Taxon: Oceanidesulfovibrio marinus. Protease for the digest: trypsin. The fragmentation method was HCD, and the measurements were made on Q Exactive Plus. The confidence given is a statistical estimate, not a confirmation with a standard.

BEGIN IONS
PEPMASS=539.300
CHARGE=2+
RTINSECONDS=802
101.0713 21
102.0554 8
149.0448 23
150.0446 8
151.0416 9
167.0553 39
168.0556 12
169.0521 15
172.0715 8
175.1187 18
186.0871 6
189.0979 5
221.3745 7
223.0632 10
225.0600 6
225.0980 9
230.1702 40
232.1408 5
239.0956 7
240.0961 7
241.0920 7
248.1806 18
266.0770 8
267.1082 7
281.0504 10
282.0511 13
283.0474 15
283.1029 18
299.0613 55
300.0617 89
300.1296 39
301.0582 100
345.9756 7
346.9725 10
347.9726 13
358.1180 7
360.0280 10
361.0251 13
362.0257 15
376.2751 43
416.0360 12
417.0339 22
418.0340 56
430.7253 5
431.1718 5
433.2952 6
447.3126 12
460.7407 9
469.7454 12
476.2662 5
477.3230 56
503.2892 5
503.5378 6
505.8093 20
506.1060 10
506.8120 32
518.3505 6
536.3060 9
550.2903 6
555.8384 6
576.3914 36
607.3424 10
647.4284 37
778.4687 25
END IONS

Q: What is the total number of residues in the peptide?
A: Its length is 8 residues.

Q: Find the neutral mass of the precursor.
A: 1076.585 Da, the result of (m/z minus 1.00728) times 2.

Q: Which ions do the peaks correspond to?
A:
mz,ion
376.2751,y1 +K(tmt)
477.3230,y2 +T
576.3914,y3 +V
647.4284,y4 +A
778.4687,y5 +M
172.0715,b2 +NG
300.1296,b3 +Q
431.1718,b4 +M
283.1029,b3-NH3
101.0713,immonium Q
230.1702,whole tag

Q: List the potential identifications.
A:
- NGQMAVTK(tmt) [0.99]

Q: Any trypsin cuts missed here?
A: Missed cleavages: none.

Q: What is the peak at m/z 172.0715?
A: At m/z 172.0715 the ion is b2, which denotes the first 2 residues (NG), charge 1+.